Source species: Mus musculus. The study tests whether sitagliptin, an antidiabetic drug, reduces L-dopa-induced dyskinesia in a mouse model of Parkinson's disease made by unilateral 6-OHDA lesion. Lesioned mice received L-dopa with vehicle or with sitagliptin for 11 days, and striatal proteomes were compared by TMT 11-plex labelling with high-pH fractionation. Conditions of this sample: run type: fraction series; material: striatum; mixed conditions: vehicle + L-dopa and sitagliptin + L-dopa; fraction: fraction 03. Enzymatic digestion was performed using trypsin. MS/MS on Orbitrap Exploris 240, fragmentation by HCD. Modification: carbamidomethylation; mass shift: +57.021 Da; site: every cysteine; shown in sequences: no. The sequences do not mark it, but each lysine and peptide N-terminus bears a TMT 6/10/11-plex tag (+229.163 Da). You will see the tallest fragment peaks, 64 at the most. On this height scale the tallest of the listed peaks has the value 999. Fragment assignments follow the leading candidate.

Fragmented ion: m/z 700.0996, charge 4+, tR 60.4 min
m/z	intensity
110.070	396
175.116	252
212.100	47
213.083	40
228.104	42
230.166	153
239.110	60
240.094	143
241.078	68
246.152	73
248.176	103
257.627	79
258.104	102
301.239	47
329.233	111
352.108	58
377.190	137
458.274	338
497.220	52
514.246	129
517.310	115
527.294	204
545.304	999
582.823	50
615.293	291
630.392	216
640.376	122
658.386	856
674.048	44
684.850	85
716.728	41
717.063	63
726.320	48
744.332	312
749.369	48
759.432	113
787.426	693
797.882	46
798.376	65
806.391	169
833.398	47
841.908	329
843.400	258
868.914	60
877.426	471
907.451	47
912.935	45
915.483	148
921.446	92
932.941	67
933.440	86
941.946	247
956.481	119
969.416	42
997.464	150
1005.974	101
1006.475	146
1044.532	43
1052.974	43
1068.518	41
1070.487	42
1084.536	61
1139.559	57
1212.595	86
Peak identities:
  175.116 y1 +R
  246.152 y2 +A
  377.190 y3 +M
  514.246 y4 +H
  257.627 y4²⁺
  615.293 y5 +T
  744.332 y6 +E
  843.400 y7 +V
  956.481 y8 +L
  1084.536 y9 +Q
  1212.595 y10 +Q
  684.850 y11²⁺ +R
  749.369 y12²⁺ +E
  806.391 y13²⁺ +N
  841.908 y14²⁺ +A
  877.426 y15²⁺ +A
  941.946 y16²⁺ +E
  1005.974 y17²⁺ +Q
  1070.487 y18²⁺ +E
  329.233 b1 +V
  458.274 b2 +E
  545.304 b3 +S
  658.386 b4 +L
  787.426 b5 +E
  915.483 b6 +Q
  1044.532 b7 +E
  921.446 b14²⁺
  497.220 y4-NH3
  726.320 y6-H2O
  797.882 y13-NH3²⁺
  833.398 y14-NH3²⁺
  868.914 y15-NH3²⁺
  932.941 y16-H2O²⁺
  933.440 y16-NH3²⁺
  997.464 y17-NH3²⁺
  527.294 b3-H2O
  640.376 b4-H2O
  912.935 b14-NH3²⁺
  301.239 a1
  517.310 a3
  630.392 a4
  759.432 a5
  239.110 int. TH
  240.094 int. EQ-H2O
  258.104 int. EQ
  110.070 imm H
  230.166 tag ion
  798.376 y13-NH3²⁺ 13C
  1006.475 y17²⁺ 13C
Likeliest peptide: VESLEQEAANERQQLVETHMAR
Chance of being right: 0.99
Modified residues: only the fixed ones
Explained intensity: 92%
Cleavages seen: 21 of 21
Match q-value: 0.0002
Organism: Mus musculus
Observed mass: 2796.369 Da
Stretches of unproven order: none